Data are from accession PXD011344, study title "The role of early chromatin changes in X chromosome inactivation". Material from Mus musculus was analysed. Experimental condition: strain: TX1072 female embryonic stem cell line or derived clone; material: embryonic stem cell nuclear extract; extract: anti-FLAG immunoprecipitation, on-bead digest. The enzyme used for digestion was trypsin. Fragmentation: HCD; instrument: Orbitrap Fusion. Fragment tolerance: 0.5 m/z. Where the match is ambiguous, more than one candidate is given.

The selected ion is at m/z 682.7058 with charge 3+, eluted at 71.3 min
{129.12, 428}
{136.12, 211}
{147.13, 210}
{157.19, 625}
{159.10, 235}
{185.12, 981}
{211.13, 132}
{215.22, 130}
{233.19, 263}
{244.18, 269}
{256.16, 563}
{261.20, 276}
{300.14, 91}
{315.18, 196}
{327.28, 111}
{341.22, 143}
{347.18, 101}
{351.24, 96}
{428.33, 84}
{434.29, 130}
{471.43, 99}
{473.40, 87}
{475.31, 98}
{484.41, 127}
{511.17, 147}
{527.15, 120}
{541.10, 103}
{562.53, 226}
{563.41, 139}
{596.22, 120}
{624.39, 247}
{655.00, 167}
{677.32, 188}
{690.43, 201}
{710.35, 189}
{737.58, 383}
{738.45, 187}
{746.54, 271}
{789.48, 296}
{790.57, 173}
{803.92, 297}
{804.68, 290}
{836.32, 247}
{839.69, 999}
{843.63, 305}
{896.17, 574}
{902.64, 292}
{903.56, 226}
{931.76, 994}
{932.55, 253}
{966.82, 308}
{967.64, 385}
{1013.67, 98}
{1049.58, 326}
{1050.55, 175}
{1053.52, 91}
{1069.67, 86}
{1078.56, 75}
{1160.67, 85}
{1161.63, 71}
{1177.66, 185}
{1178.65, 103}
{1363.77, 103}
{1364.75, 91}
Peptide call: LAALADQWQFLVQKSAEK
Confidence: 0.99
Modified residues: none | Backbone bonds with an ion: 15 of 17 | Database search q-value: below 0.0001 | Protein match: Spectrin alpha chain, non-erythrocytic 1 (Sptan1, P16546) | Location: 1633-1650 | Taxon: Mus musculus | Residues the ladder does not order: Q13-K14, A16-E17
Fragment annotation:
y14^2+ 839.69
y16^2+ 931.76
b2 185.12
a2 157.19
y15^2+ 896.17
b3 256.16
y1-18 129.12
y12-18^2+ 737.58
y9 1049.58
y17^2+ 966.82
y13^2+ 803.92
y7 789.48
y8 902.64
y12^2+ 746.54
imm W 159.10
y1 147.13
y6 690.43
y10 1177.66
y9 isotope 1050.55
y7 isotope 790.57
a4 341.22
y4 434.29
y10 isotope 1178.65
y11 1363.77
y3 347.18
b4-18 351.24
y11 isotope 1364.75
y10-17 1160.67
y10-17 isotope 1161.63